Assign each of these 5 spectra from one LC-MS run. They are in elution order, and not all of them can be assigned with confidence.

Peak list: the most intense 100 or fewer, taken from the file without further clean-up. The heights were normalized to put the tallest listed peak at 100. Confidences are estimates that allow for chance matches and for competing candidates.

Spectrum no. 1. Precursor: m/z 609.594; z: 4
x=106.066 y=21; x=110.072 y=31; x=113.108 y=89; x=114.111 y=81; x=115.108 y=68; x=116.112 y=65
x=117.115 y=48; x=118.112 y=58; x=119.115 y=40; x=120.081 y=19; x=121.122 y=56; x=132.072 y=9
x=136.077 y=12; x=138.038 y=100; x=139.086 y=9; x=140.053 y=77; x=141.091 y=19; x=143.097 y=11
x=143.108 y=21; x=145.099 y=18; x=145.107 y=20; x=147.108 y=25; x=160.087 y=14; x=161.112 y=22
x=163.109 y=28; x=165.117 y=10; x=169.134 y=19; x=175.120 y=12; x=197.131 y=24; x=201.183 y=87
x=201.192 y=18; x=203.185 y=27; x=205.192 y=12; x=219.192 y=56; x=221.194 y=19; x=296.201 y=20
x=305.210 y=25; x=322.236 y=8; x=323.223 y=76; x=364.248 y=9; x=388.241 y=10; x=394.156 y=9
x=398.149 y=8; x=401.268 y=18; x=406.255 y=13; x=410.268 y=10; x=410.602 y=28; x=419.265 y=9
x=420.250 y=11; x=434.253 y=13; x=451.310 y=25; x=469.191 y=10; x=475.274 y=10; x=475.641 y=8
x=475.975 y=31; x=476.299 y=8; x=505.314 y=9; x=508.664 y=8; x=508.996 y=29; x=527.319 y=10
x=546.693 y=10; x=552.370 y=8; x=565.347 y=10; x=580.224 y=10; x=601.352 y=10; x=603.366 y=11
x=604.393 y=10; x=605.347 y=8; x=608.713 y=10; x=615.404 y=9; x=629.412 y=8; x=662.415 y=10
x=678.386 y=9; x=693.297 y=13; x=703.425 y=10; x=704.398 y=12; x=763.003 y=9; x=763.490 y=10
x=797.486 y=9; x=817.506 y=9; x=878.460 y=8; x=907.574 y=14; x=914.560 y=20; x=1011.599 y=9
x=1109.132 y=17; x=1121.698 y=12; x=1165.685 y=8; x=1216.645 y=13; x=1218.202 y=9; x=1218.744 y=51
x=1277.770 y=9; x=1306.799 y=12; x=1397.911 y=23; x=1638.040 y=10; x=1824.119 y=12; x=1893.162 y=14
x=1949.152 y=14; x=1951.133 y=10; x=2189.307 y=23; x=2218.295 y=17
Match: no reliable match

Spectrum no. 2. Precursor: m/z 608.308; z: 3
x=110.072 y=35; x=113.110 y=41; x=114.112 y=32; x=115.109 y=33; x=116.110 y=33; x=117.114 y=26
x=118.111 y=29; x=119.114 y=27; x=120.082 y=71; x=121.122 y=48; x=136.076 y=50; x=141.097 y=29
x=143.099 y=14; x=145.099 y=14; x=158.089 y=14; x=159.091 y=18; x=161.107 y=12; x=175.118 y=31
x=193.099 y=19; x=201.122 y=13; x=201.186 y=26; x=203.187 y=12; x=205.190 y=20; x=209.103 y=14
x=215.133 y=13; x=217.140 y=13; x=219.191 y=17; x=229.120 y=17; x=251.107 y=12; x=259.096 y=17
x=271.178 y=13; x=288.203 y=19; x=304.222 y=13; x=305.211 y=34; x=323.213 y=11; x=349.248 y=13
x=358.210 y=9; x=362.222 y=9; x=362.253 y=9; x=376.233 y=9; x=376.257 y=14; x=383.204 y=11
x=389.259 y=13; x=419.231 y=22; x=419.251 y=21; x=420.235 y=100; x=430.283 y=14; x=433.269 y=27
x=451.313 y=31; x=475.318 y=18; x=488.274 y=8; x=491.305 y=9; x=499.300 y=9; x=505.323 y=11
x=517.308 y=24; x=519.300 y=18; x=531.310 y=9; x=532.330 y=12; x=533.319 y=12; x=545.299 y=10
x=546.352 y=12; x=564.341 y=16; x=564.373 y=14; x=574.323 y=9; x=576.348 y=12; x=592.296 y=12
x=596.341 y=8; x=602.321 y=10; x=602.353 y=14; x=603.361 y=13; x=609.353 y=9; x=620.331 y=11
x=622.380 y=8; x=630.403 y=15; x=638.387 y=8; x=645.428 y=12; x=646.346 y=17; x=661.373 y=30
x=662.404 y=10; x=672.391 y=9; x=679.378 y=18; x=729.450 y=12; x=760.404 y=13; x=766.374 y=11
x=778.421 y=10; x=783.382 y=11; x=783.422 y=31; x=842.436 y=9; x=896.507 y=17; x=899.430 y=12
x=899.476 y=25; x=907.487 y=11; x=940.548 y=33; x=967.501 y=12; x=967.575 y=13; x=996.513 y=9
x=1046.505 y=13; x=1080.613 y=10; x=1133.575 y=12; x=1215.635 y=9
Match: unassigned

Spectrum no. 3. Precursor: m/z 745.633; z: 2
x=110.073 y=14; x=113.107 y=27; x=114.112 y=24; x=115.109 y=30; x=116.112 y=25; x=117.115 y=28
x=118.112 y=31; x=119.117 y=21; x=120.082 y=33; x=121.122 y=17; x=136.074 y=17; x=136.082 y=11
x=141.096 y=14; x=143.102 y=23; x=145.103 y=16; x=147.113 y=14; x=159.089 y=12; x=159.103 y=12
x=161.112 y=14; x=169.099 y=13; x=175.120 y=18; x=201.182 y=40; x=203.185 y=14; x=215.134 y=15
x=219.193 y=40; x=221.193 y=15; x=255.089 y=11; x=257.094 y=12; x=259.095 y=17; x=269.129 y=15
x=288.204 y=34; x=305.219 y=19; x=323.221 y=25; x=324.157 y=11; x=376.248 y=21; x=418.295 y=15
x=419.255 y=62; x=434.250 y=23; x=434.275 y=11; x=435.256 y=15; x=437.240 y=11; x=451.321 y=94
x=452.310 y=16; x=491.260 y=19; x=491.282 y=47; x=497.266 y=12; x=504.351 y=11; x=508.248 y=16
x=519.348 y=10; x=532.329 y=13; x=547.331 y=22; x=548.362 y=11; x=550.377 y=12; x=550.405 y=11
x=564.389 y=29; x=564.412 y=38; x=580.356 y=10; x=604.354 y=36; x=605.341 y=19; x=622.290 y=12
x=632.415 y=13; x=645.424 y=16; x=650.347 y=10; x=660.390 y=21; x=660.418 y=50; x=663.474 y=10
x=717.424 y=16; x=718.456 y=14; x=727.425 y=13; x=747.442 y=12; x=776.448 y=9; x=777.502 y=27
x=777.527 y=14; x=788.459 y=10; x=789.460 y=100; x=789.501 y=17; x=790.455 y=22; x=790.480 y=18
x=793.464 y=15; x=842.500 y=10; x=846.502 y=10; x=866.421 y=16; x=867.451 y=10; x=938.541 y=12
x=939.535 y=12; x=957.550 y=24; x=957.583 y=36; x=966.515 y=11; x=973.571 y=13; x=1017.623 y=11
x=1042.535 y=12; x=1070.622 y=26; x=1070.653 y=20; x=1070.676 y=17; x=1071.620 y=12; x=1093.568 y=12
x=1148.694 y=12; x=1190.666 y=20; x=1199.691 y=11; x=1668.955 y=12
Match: unknown

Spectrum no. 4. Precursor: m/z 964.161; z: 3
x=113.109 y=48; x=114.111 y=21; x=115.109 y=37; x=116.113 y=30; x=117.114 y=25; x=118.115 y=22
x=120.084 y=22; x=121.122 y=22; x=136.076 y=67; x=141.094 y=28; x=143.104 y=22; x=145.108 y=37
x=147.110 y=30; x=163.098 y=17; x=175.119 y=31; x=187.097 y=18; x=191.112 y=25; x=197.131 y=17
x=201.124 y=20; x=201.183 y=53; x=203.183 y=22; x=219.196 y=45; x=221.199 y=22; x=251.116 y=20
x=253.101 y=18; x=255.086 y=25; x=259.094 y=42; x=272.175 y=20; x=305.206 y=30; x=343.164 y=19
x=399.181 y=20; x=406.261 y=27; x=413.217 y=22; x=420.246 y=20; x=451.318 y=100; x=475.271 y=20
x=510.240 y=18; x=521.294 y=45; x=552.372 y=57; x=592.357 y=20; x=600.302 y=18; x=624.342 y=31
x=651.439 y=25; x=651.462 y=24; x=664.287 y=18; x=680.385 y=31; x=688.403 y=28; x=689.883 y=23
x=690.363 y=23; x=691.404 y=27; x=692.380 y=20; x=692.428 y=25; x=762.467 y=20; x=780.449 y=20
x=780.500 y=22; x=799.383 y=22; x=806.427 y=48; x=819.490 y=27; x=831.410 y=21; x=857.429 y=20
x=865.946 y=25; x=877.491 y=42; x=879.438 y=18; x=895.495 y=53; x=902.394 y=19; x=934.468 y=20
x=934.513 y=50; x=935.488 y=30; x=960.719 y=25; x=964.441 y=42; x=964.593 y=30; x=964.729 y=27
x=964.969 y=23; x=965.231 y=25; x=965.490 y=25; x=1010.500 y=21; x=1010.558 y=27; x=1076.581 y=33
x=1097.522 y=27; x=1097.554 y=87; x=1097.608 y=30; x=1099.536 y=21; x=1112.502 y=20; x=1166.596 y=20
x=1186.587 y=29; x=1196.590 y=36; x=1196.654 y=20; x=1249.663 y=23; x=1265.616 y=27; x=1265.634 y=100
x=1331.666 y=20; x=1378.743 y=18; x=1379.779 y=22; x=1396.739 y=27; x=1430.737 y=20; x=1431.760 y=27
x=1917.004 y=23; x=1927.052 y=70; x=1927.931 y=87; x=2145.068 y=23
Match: [+304.2054]-TWVQDYVSLYYASDNEVTK[+304.2054] picked at isotope +1, probability 0.75; else something else, probability 0.25
Peaks accounted for: 113.109 = reporter ion, 114.111 = reporter ion, 115.109 = reporter ion, 116.113 = reporter ion, 117.114 = reporter ion, 118.115 = reporter ion, 121.122 = reporter ion, 136.076 = immonium Y, 406.261 = b1, 451.318 = y1, 552.372 = y2, 651.439 = y3, 691.404 = b3, 762.467 = y4-H2O, 877.491 = y5-NH3, 1097.554 = b6, 1265.634 = b8-H2O, 1378.743 = b9-H2O, 1396.739 = b9

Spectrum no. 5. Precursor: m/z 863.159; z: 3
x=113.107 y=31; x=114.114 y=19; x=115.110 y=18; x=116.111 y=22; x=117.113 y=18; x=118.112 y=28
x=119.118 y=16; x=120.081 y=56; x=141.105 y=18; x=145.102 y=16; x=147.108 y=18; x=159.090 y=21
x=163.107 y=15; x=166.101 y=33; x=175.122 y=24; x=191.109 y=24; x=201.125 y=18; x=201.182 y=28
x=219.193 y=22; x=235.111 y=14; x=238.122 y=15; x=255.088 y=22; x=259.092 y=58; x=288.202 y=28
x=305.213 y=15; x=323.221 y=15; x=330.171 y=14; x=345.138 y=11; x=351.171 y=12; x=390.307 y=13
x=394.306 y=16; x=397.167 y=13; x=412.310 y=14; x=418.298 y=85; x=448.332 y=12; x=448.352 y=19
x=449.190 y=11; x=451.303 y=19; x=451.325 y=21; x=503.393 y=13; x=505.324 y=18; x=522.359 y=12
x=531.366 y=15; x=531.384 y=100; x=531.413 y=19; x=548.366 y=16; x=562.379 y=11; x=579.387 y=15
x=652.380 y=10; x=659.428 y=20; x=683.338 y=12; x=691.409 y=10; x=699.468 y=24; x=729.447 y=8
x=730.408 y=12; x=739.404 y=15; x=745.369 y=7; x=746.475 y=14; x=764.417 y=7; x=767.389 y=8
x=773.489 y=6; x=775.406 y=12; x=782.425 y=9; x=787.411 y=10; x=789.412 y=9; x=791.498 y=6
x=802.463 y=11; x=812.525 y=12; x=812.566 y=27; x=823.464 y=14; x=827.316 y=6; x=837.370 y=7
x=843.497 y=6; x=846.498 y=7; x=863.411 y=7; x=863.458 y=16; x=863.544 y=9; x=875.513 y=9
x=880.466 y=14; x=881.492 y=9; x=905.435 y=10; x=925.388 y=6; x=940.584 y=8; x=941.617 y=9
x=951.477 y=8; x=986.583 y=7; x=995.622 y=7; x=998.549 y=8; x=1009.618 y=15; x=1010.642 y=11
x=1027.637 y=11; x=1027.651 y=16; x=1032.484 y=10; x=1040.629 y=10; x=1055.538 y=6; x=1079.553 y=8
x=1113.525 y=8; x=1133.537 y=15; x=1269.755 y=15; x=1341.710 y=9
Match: no reliable match

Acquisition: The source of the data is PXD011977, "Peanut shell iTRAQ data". The sample was sourced from Arachis hypogaea. Conditions of this sample: run type: fraction series; material: shell; extract: high-pH reversed-phase peptide fraction; itraq channels: mixed treatment conditions. Protease used: trypsin. The experiment used TripleTOF 5600 as its mass spectrometer.